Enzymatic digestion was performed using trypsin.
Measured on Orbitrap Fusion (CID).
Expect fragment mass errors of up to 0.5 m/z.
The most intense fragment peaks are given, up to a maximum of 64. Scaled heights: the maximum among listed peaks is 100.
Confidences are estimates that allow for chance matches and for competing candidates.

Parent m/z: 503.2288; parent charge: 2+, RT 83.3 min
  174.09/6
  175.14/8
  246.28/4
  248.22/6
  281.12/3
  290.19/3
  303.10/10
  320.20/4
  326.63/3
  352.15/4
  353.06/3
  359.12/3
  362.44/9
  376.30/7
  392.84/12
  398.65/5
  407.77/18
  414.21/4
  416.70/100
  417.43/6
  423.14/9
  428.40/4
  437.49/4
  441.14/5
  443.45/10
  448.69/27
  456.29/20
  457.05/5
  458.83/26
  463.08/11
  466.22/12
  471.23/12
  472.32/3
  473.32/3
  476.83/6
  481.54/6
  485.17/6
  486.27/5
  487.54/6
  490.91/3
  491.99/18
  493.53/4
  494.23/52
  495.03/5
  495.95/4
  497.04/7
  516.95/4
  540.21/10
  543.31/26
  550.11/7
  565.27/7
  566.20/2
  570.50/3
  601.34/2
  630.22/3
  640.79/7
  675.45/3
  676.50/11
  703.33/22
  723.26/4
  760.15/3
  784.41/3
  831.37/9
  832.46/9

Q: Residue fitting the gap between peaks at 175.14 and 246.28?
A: The distance between the peaks is 71.14, which fits the residue mass of alanine (A), 71.04.

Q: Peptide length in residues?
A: A total of 8 residues.

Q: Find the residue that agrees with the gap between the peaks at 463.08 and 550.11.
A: The residue mass of serine (S) is 87.03, which matches the gap of 87.03.

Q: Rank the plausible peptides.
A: [Acetyl]-MEC[Carbamidomethyl]SPLAR (99%)

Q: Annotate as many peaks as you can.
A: y1 = 175.14, y2 = 246.28, y4 = 456.29, y5 = 543.31, y6 = 703.33, y7 = 832.46, y7^2+ = 416.70, b1 = 174.09, b2 = 303.10, b3 = 463.08, b4 = 550.11, b7 = 831.37, y7-18^2+ = 407.77, prec-18^2+ = 494.23